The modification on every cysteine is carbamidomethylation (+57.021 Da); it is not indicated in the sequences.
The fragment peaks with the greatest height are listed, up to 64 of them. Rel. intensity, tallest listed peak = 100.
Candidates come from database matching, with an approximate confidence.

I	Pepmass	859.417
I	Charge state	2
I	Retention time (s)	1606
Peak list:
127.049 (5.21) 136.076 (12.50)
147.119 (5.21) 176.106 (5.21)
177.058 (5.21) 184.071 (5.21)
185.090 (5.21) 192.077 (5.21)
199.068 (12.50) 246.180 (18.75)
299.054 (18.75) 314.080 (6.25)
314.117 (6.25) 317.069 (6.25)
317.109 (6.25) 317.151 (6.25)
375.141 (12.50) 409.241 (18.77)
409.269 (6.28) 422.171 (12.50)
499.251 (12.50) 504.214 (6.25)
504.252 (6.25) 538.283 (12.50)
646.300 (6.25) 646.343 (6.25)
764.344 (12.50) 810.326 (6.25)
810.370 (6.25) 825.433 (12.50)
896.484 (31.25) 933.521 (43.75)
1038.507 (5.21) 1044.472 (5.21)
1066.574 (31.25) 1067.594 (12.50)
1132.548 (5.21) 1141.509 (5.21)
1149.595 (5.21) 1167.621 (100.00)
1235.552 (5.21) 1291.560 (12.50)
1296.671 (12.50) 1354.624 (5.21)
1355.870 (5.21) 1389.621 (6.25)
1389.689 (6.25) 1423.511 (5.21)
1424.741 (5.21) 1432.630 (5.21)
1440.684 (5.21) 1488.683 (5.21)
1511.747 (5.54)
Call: YGGGSETGLASESLYVK (90%)
PTMs: none; Chemical formula: C75H116N18O28; Theoretical neutral mass: 1716.8206 Da; Intensity explained: 45%; Bond coverage: 7 of 16; Taxon: Cicer arietinum; Neutral mass: 1716.819 Da
Ions assigned: y2 = 246.180, y3 = 409.241, y7 = 825.433, y8 = 896.484, y10 = 1066.574, y11 = 1167.621, y12 = 1296.671, b5 = 422.171, y11-H2O = 1149.595, b14-H2O = 1291.560, imm(Y) = 136.076

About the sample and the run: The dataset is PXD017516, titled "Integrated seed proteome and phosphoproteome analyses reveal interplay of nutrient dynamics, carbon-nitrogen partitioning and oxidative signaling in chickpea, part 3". Sample species: Cicer arietinum. For digestion, trypsin was used. Data acquired on TripleTOF 6600.